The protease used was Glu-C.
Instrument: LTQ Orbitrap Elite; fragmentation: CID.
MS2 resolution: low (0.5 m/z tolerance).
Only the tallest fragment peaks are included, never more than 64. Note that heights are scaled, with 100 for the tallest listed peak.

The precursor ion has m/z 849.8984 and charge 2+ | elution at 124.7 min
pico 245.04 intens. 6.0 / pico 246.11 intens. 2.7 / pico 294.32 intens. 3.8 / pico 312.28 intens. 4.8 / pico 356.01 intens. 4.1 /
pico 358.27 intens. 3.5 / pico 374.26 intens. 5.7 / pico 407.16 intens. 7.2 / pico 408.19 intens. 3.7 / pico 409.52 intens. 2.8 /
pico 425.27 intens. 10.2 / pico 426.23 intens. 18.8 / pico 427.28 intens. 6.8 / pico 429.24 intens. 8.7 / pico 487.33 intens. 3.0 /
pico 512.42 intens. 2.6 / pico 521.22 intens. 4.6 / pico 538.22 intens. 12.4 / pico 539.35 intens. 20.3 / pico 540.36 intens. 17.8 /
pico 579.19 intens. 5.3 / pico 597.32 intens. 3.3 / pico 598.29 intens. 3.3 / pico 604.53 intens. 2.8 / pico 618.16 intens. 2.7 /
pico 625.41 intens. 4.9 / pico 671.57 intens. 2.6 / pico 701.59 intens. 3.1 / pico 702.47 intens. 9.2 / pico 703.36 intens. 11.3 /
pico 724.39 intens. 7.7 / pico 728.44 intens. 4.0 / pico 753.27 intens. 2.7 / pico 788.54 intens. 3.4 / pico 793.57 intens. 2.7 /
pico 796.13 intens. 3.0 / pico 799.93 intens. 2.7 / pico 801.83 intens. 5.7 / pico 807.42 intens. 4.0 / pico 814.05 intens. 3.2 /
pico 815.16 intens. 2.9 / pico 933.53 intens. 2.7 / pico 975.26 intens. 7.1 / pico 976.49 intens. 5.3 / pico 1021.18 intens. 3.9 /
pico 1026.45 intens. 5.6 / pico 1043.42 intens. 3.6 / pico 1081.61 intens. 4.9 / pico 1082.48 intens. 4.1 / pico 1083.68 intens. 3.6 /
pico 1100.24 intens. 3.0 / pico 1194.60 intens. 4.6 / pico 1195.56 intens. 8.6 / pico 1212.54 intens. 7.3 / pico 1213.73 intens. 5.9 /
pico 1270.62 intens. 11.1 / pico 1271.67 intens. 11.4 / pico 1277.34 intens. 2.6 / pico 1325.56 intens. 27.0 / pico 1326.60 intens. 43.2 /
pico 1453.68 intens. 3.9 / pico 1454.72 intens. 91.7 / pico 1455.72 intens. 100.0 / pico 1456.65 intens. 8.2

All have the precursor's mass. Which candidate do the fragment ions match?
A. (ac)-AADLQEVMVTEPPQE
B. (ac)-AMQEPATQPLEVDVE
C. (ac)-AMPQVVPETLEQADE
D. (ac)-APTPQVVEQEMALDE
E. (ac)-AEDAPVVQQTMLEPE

E: (ac)-AEDAPVVQQTMLEPE.

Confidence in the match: 99%
Interpreted peaks:
1455.72 → b13 iso1
1454.72 → b13
1325.56 → b12
1270.62 → y11
429.24 → b4
1195.56 → b11-NH3
724.39 → b7
1212.54 → b11
245.04 → y2
1213.73 → b11 iso1
374.26 → y3
625.41 → b6
1081.61 → b10
1194.60 → b11-H2O
1082.48 → b10 iso1
358.27 → b3
597.32 → a6
487.33 → y4
618.16 → y5